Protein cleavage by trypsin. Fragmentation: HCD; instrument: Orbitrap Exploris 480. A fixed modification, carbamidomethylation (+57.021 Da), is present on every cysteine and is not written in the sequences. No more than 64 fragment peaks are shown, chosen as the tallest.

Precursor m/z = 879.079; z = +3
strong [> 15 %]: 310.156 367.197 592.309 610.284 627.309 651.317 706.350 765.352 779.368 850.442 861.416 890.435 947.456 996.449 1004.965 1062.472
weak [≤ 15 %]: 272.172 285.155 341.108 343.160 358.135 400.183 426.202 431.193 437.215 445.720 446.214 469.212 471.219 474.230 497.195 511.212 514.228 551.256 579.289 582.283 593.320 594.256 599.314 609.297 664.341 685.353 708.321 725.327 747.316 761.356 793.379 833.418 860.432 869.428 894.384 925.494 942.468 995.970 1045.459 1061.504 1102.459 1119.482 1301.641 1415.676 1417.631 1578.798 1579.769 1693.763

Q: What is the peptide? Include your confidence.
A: {"GVQDNLPAFDYNK[Biotin]GPSNPQGYK": 0.90}

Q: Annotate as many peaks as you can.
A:
367.20	y3
592.31	y5
706.35	y6
793.38	y7
890.44	y8
445.72	y8(2+)
947.46	y9
474.23	y9(2+)
1301.64	y10
651.32	y10(2+)
1415.68	y11
1693.76	y13
1004.97	y16(2+)
1061.50	y17(2+)
285.16	b3
400.18	b4
514.23	b5
627.31	b6
942.47	b9
996.45	y16-NH3(2+)
497.20	b5-NH3
609.30	b6-H2O
610.28	b6-NH3
1062.47	b18-NH3(2+)
599.31	a6
343.16	internal VQD
358.14	internal QDN
431.19	internal PAFD
471.22	internal QDNL
594.26	internal PAFDY
747.32	internal DYNK[Biotin]

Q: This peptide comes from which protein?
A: Molybdopterin oxidoreductase (BHS09_30415, A0AAE6G4P6), residues 798 to 819; the same sequence is also encoded elsewhere (other genes: 1).